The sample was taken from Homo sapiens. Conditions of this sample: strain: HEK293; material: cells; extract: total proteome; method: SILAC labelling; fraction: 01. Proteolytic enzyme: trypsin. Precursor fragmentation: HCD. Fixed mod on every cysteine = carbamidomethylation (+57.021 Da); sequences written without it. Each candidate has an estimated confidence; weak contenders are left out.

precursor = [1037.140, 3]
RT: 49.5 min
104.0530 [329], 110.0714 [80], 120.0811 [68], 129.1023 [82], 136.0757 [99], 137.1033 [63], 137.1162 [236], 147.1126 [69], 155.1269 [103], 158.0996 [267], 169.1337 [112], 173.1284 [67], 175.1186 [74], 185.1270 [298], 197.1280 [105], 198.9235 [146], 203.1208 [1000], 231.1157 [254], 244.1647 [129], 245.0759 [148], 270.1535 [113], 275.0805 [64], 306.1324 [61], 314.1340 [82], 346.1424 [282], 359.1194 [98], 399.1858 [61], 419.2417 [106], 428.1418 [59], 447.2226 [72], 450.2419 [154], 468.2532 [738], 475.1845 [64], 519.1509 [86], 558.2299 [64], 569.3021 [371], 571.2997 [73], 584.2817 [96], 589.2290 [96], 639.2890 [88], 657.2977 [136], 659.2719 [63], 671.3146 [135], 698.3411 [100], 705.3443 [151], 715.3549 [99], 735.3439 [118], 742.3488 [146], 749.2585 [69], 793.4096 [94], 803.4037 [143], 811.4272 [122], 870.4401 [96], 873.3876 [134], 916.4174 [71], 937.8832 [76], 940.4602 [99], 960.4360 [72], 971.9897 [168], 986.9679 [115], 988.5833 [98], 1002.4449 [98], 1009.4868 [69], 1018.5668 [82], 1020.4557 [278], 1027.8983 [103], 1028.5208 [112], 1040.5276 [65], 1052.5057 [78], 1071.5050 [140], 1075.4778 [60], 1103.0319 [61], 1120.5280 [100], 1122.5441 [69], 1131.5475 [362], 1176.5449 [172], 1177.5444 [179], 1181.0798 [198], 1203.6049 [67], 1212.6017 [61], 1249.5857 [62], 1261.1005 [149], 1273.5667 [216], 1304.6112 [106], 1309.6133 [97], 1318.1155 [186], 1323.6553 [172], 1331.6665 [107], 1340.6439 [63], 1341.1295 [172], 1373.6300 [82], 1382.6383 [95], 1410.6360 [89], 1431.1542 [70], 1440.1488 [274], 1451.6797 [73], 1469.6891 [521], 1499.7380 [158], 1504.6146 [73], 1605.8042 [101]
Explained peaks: 147.11: y1 +K, 803.40: y7, 971.99: y17²⁺, 1103.03: y19²⁺ +FD, 1131.55: y20²⁺ +G, 1181.08: y21²⁺ +V, 1261.10: y22²⁺ +C, 1318.12: y23²⁺ +N, 1382.64: y24²⁺ +E, 1440.15: y25²⁺ +D, 960.44: y25³⁺, 231.12: b2 +MV, 346.14: b3 +D, 475.18: b4 +E, 589.23: b5 +N, 749.26: b6 +C, 1504.61: b13, 129.10: y1-H2O, 1122.54: y20-H2O²⁺, 1309.61: y23-NH3²⁺, 1373.63: y24-H2O²⁺, 1431.15: y25-H2O²⁺, 203.12: a2, 314.13: int. PTD, 359.12: int. DEN, 399.19: int. PVSD, 519.15: int. DENC, 104.05: imm(M), 110.07: imm(H), 120.08: imm(F)
Top candidate: MVDENCVGFDHTVKPVSDM[Oxidation]ELETPTDK, 90%
Modifications: oxidation on M19
Formula: C130H205N33O49S3
Protein: Multifunctional protein CAD (CAD, P27708)
Taxon: Homo sapiens
Precursor neutral mass: 3108.398 Da
Order not shown by the fragments: M1-V2, F9-D10, H11-V13, K14-E20, L21-D26